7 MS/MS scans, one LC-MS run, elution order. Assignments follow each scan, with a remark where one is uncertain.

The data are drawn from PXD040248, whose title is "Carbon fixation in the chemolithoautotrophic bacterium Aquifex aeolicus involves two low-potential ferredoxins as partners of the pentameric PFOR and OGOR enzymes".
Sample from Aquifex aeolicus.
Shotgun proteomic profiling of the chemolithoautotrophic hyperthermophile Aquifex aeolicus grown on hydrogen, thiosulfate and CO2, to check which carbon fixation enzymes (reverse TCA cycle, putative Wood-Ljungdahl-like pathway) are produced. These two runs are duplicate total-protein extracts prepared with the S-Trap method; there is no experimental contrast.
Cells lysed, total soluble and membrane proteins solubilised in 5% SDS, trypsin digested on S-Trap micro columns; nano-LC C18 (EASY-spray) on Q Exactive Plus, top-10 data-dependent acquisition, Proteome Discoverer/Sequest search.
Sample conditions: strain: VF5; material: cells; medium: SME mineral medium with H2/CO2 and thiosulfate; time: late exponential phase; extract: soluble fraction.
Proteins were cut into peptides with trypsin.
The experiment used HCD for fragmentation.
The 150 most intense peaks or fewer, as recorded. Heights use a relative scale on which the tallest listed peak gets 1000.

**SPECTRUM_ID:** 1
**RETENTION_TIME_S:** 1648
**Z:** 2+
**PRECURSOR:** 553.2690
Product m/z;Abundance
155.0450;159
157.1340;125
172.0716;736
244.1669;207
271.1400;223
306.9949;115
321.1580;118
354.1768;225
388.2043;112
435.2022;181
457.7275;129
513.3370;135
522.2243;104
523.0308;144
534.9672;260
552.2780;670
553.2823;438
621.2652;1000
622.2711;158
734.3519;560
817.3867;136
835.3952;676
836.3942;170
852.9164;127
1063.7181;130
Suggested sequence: GNVTIGENC[+71.0371]K
Estimated confidence: favoured
Next best: none close
Labelled peaks:
* 155.0450 = b2-NH3
* 172.0716 = b2
* 271.1400 = b3
* 321.1580 = y2
* 354.1768 = b4-H2O
* 435.2022 = y3
* 621.2652 = y5
* 622.2711 = y5 M+1
* 734.3519 = y6
* 817.3867 = y7-H2O
* 835.3952 = y7
* 836.3942 = y7 M+1

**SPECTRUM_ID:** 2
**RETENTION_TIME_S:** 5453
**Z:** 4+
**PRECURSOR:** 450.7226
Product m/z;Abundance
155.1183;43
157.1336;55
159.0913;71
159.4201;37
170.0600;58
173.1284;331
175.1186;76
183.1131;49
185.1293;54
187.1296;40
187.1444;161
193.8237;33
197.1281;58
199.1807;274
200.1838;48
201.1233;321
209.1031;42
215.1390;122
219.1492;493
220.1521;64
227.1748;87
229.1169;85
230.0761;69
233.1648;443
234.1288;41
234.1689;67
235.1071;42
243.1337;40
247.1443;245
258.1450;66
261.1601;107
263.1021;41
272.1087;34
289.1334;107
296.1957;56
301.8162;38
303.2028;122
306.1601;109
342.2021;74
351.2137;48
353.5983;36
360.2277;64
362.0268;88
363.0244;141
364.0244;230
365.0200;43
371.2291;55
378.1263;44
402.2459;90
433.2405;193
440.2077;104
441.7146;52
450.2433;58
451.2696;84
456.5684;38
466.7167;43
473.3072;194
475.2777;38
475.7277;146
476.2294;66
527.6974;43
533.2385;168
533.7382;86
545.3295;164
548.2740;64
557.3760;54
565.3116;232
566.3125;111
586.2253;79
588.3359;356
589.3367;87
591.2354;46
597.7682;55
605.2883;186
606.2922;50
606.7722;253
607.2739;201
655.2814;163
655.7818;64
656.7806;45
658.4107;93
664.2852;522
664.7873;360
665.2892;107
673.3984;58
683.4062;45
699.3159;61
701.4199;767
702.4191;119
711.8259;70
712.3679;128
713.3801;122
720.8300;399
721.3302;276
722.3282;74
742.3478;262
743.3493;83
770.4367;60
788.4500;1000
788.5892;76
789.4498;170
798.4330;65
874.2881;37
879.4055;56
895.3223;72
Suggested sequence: VFIIDFDAHHGN[+0.9840]GTQK
Estimated confidence: secure
Next best: none close
From protein: Acetoin utilization protein (acuC2, O67877) | Species: Aquifex aeolicus
Labelled peaks:
* 219.1492 = a2
* 220.1521 = a2 M+1
* 230.0761 = internal-GN[+0.9840]G
* 247.1443 = b2
* 258.1450 = y2-NH3
* 342.2021 = internal-IID
* 360.2277 = b3
* 378.1263 = internal-DFD
* 433.2405 = y4
* 440.2077 = y8²⁺
* 466.7167 = y9-H2O²⁺
* 473.3072 = b4
* 475.7277 = y9²⁺
* 476.2294 = y9²⁺ M+1
* 533.2385 = y10²⁺
* 533.7382 = y10²⁺ M+1
* 588.3359 = b5
* 589.3367 = b5 M+1
* 597.7682 = y11-H2O²⁺
* 605.2883 = y6
* 606.2922 = y6 M+1
* 606.7722 = y11²⁺
* 607.2739 = y11²⁺ M+1
* 655.2814 = y12-H2O²⁺
* 655.7818 = y12-H2O²⁺ M+1
* 664.2852 = y12²⁺
* 664.7873 = y12²⁺ M+1
* 665.2892 = y12²⁺ M+2
* 711.8259 = y13-H2O²⁺
* 720.8300 = y13²⁺
* 721.3302 = y13²⁺ M+1
* 742.3478 = y7
* 743.3493 = y7 M+1
* 879.4055 = y8

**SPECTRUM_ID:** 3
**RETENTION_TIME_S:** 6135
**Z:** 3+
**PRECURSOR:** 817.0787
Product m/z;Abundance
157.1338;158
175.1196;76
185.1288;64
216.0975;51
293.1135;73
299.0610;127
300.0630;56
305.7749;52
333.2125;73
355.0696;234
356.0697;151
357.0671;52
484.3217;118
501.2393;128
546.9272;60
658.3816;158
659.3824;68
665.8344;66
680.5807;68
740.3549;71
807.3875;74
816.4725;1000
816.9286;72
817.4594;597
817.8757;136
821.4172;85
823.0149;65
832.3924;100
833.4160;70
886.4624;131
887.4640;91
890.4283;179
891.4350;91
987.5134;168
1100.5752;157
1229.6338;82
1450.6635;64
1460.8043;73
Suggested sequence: ALEFSKENGGSVELTNNPVESVK via the M+1 peak
Estimated confidence: favoured
Next best: ALEFSKEN[+0.9840]GGSVELTNNPVESVK - outside chance
Either deamidation, or the instrument picked a heavier isotope.
From protein: Ornithine carbamoyltransferase (argF, O67607) | Species: Aquifex aeolicus
Labelled peaks for the leading candidate:
* 157.1338 = a2
* 185.1288 = b2
* 333.2125 = y3
* 658.3816 = y6
* 659.3824 = y6 M+1
* 886.4624 = y8
* 887.4640 = y8 M+1
* 987.5134 = y9
* 1229.6338 = y11

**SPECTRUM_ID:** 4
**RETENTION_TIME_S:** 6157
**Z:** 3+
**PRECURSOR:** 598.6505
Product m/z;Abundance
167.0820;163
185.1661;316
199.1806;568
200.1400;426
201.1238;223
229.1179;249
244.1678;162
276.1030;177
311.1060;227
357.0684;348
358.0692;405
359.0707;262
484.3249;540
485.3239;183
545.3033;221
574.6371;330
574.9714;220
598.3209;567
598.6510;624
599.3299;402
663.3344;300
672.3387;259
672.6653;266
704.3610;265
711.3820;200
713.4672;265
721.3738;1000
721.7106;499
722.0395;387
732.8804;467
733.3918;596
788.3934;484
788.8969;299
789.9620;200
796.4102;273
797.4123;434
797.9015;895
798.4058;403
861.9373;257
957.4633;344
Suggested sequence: AKEGEEEALKVVESFK via the M+1 peak
Estimated confidence: favoured
Next best: none close
Labelled peaks:
* 200.1400 = b2
* 574.6371 = y15³⁺
* 574.9714 = y15³⁺ M+1
* 598.3209 = precursor³⁺
* 598.6510 = precursor³⁺ M+1
* 704.3610 = y12²⁺
* 732.8804 = y13²⁺
* 788.3934 = y14-H2O²⁺
* 788.8969 = y14-H2O²⁺ M+1
* 797.4123 = y14²⁺
* 957.4633 = b9

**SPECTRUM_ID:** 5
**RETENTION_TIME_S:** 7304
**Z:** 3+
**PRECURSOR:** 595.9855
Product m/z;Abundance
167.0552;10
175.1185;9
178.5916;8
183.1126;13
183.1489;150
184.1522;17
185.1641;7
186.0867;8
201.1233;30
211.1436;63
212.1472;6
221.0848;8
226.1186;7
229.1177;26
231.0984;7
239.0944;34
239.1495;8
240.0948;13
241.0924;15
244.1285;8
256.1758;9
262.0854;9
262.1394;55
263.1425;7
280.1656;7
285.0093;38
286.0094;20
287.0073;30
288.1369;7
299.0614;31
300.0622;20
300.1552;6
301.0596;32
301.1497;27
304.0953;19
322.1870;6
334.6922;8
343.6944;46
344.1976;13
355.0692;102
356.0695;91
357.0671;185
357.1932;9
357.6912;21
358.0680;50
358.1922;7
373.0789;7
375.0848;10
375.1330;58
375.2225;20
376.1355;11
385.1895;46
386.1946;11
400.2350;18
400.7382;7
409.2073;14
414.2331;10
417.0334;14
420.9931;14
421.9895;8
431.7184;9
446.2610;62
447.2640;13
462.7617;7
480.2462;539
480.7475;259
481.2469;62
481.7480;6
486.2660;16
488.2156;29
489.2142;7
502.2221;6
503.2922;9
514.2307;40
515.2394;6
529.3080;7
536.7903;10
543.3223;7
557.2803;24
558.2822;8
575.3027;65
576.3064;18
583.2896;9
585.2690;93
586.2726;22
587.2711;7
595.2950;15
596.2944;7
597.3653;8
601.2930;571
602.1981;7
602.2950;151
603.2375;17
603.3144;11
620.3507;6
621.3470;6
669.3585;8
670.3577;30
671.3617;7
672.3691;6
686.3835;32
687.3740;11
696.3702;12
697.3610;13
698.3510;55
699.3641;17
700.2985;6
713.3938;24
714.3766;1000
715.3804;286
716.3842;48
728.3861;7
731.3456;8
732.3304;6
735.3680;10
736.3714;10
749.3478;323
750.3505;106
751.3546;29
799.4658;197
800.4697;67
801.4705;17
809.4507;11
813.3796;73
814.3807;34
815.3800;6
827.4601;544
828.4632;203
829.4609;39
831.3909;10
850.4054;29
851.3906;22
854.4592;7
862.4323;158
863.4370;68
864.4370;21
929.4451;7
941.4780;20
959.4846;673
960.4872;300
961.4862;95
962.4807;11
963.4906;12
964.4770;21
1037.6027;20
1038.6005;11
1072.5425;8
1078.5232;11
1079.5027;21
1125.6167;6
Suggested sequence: VRTEDLLPLC[+71.0371]EALDK
Estimated confidence: probable
Next best: none close
From protein: Pyruvate carboxylase c-terminal domain (pycA, O67484) | Species: Aquifex aeolicus
Labelled peaks:
* 183.1489 = internal-LP-CO
* 184.1522 = internal-LP-CO M+1
* 201.1233 = internal-DL-CO
* 211.1436 = internal-LP
* 212.1472 = internal-LP M+1
* 229.1177 = internal-DL
* 231.0984 = internal-TE
* 239.1495 = b2-NH3
* 244.1285 = y2-H2O
* 256.1758 = b2
* 262.1394 = y2
* 263.1425 = y2 M+1
* 288.1369 = internal-LC[+71.0371]
* 300.1552 = internal-ALD
* 301.1497 = b5²⁺
* 304.0953 = internal-C[+71.0371]E
* 357.6912 = b6²⁺
* 358.1922 = b6²⁺ M+1
* 375.1330 = internal-C[+71.0371]EA
* 375.2225 = y3
* 376.1355 = internal-C[+71.0371]EA M+1
* 385.1895 = internal-PLC[+71.0371]
* 386.1946 = internal-PLC[+71.0371] M+1
* 414.2331 = b7²⁺
* 431.7184 = y7²⁺
* 446.2610 = y4
* 447.2640 = y4 M+1
* 462.7617 = b8²⁺
* 480.2462 = y8²⁺
* 480.7475 = y8²⁺ M+1
* 481.2469 = y8²⁺ M+2
* 481.7480 = y8²⁺ M+3
* 486.2660 = b4
* 488.2156 = internal-LC[+71.0371]EA
* 489.2142 = internal-LC[+71.0371]EA M+1
* 502.2221 = internal-RTED
* 514.2307 = internal-PLC[+71.0371]E
* 536.7903 = y9²⁺
* 575.3027 = y5
* 576.3064 = y5 M+1
* 585.2690 = internal-PLC[+71.0371]EA
* 586.2726 = internal-PLC[+71.0371]EA M+1
* 587.2711 = internal-PLC[+71.0371]EA M+2
* 601.2930 = b5
* 602.2950 = b5 M+1
* 686.3835 = a6
* 696.3702 = b6-H2O
* 698.3510 = internal-PLC[+71.0371]EAL
* 714.3766 = b6
* 715.3804 = b6 M+1
* 716.3842 = b6 M+2
* 749.3478 = y6
* 750.3505 = y6 M+1
* 751.3546 = y6 M+2
* 799.4658 = a7
* 800.4697 = a7 M+1
* 801.4705 = a7 M+2
* 809.4507 = b7-H2O
* 827.4601 = b7
* 828.4632 = b7 M+1
* 829.4609 = b7 M+2
* 862.4323 = y7
* 863.4370 = y7 M+1
* 864.4370 = y7 M+2
* 941.4780 = y8-H2O
* 959.4846 = y8
* 960.4872 = y8 M+1
* 961.4862 = y8 M+2
* 1037.6027 = b9
* 1038.6005 = b9 M+1

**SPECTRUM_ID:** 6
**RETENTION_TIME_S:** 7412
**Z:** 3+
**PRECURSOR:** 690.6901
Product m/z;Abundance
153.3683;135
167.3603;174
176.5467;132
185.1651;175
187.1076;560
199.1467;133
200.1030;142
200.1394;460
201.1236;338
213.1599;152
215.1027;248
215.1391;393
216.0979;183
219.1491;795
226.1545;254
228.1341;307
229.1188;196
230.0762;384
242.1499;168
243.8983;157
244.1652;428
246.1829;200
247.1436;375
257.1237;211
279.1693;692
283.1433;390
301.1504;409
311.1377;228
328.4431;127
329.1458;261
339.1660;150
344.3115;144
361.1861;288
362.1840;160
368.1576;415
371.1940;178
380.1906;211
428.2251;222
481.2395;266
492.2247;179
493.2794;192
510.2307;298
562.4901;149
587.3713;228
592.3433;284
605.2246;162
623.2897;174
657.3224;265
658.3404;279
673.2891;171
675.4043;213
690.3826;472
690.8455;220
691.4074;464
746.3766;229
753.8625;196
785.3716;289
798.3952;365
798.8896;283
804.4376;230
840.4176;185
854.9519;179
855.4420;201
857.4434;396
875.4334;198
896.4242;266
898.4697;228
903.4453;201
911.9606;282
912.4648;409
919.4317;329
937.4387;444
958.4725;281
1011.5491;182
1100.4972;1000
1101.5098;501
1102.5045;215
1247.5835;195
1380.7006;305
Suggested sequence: VFNLSQEGNYLEEATKVK via the M+1 peak
Estimated confidence: probable
Next best: none close
From protein: Spermatogenesis-associated protein 20-like TRX domain-containing protein (aq_2146, O67902) | Species: Aquifex aeolicus
Labelled peaks:
* 219.1491 = a2
* 246.1829 = y2
* 247.1436 = b2
* 361.1861 = b3
* 675.4043 = y6
* 746.3766 = y13-NH3²⁺
* 798.3952 = y14²⁺
* 798.8896 = y14²⁺ M+1
* 804.4376 = y7
* 854.9519 = y15²⁺
* 875.4334 = b8
* 903.4453 = b16-H2O²⁺
* 911.9606 = y16²⁺
* 912.4648 = y16²⁺ M+1
* 1247.5835 = b11-H2O
* 1380.7006 = y12

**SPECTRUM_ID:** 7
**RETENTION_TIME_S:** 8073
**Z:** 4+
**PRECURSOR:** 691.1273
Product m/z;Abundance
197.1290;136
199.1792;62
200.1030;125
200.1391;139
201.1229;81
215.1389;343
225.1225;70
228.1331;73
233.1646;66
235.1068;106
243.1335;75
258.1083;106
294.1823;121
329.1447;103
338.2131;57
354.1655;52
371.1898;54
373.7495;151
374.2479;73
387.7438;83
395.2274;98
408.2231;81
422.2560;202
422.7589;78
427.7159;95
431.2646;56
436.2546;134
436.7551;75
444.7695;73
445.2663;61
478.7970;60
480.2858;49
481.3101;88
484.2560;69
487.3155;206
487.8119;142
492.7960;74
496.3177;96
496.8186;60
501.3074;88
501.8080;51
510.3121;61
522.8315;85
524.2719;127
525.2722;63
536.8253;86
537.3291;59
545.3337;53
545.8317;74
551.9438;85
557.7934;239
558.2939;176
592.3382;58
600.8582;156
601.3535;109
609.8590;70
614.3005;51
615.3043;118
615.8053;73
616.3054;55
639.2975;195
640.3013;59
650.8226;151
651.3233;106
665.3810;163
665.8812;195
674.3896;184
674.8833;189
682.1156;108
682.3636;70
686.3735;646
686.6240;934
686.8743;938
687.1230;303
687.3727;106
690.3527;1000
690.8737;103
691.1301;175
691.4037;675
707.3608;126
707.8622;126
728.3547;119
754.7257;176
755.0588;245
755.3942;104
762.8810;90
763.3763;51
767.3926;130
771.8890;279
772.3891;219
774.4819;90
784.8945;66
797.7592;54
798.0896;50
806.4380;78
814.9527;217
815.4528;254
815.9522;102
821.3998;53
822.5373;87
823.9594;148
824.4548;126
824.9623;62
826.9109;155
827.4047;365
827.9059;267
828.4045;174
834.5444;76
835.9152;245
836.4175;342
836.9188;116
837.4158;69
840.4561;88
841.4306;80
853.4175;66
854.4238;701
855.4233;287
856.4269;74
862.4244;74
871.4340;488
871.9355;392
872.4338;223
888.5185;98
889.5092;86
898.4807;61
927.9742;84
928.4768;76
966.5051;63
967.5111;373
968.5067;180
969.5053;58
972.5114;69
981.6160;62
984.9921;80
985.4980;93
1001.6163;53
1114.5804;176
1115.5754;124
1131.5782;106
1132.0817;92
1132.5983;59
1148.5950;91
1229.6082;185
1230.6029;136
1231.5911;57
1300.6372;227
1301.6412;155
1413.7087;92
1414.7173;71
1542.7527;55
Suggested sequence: ELKKPPVNIAQELADFLSKDETFK via the M+1 peak
Estimated confidence: secure
Next best: none close
From protein: Arginine--tRNA ligase (argS, O67068) | Species: Aquifex aeolicus
Labelled peaks:
* 197.1290 = internal-PV
* 200.1030 = internal-AQ
* 200.1391 = internal-NI-CO
* 201.1229 = internal-LS
* 215.1389 = a2
* 225.1225 = b2-H2O
* 228.1331 = internal-NI
* 243.1335 = b2
* 258.1083 = internal-QE
* 294.1823 = y2
* 329.1447 = internal-AQE
* 338.2131 = b6-H2O²⁺
* 371.1898 = internal-QEL
* 387.7438 = b7-H2O²⁺
* 395.2274 = y3
* 408.2231 = internal-PPVN
* 427.7159 = y7²⁺
* 444.7695 = b8-H2O²⁺
* 481.3101 = b4-H2O
* 484.2560 = y8²⁺
* 501.3074 = b9-H2O²⁺
* 501.8080 = b9-H2O²⁺ M+1
* 510.3121 = b9²⁺
* 524.2719 = y4
* 525.2722 = y4 M+1
* 536.8253 = b10-H2O²⁺
* 537.3291 = b10-H2O²⁺ M+1
* 545.8317 = b10²⁺
* 557.7934 = y9²⁺
* 558.2939 = y9²⁺ M+1
* 600.8582 = b11-H2O²⁺
* 609.8590 = b11²⁺
* 615.3043 = y10²⁺
* 615.8053 = y10²⁺ M+1
* 616.3054 = y10²⁺ M+2
* 639.2975 = y5
* 640.3013 = y5 M+1
* 650.8226 = y11²⁺
* 651.3233 = y11²⁺ M+1
* 665.3810 = b18³⁺
* 665.8812 = b12-NH3²⁺
* 674.3896 = b12²⁺
* 686.3735 = precursor-H2O⁴⁺
* 686.6240 = precursor-NH3⁴⁺
* 686.8743 = precursor-NH3⁴⁺ M+1
* 687.1230 = precursor-NH3⁴⁺ M+2
* 687.3727 = precursor-NH3⁴⁺ M+3
* 690.8737 = precursor⁴⁺
* 691.1301 = precursor⁴⁺ M+1
* 707.3608 = y12²⁺
* 707.8622 = y12²⁺ M+1
* 754.7257 = y20³⁺
* 755.0588 = y20³⁺ M+1
* 755.3942 = y20³⁺ M+2
* 762.8810 = y13-H2O²⁺
* 763.3763 = y13-H2O²⁺ M+1
* 767.3926 = y6
* 771.8890 = y13²⁺
* 772.3891 = y13²⁺ M+1
* 774.4819 = b7-H2O
* 814.9527 = b15-H2O²⁺
* 815.4528 = b15-NH3²⁺
* 815.9522 = b15-NH3²⁺ M+1
* 823.9594 = b15²⁺
* 824.4548 = b15²⁺ M+1
* 824.9623 = b15²⁺ M+2
* 826.9109 = y14-H2O²⁺
* 827.4047 = y14-NH3²⁺
* 827.9059 = y14-NH3²⁺ M+1
* 828.4045 = y14-NH3²⁺ M+2
* 835.9152 = y14²⁺
* 836.4175 = y7-H2O
* 837.4158 = y7-H2O M+1
* 854.4238 = y7
* 855.4233 = y7 M+1
* 856.4269 = y7 M+2
* 862.4244 = y15-H2O²⁺
* 871.4340 = y15²⁺
* 871.9355 = y15²⁺ M+1
* 872.4338 = y15²⁺ M+2
* 888.5185 = b8-H2O
* 889.5092 = b8-NH3
* 927.9742 = y16²⁺
* 928.4768 = y16²⁺ M+1
* 967.5111 = y8
* 968.5067 = y8 M+1
* 969.5053 = y8 M+2
* 984.9921 = y17²⁺
* 985.4980 = y17²⁺ M+1
* 1001.6163 = b9-H2O
* 1114.5804 = y9
* 1115.5754 = y9 M+1
* 1131.5782 = y20²⁺
* 1132.0817 = y20²⁺ M+1
* 1229.6082 = y10
* 1230.6029 = y10 M+1
* 1300.6372 = y11
* 1301.6412 = y11 M+1
* 1413.7087 = y12
* 1414.7173 = y12 M+1
* 1542.7527 = y13